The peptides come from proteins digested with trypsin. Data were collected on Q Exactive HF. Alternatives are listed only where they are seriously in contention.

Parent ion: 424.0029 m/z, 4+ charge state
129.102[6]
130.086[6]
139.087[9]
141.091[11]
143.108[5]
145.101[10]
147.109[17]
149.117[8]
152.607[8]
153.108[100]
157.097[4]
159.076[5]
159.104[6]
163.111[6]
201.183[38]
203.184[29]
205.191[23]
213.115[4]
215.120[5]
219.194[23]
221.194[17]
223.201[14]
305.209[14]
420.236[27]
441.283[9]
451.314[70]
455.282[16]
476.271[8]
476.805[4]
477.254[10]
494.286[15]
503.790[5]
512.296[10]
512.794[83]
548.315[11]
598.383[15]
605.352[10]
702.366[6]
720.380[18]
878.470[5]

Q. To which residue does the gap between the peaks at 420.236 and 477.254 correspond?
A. The two peaks differ by 57.018; this matches glycine (G), residue mass 57.021.

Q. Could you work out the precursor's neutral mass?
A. By the relation M = (m/z − 1.00728) × 4, M is 1691.982 Da.

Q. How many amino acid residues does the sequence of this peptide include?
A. Number of residues: 7.

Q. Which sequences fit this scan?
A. [iTRAQ8plex]-DGK[iTRAQ8plex]DAFK[iTRAQ8plex] (high, 99%)

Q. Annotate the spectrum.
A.
305.21	cleaved tag
420.24	b1+
451.31	y1+
455.28	b3++
477.25	b2+
503.79	b4-H2O++
512.79	b4++
548.32	b5++
598.38	y2+
605.35	internal-GK[iTRAQ8plex]D

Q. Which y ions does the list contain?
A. y1 and y2.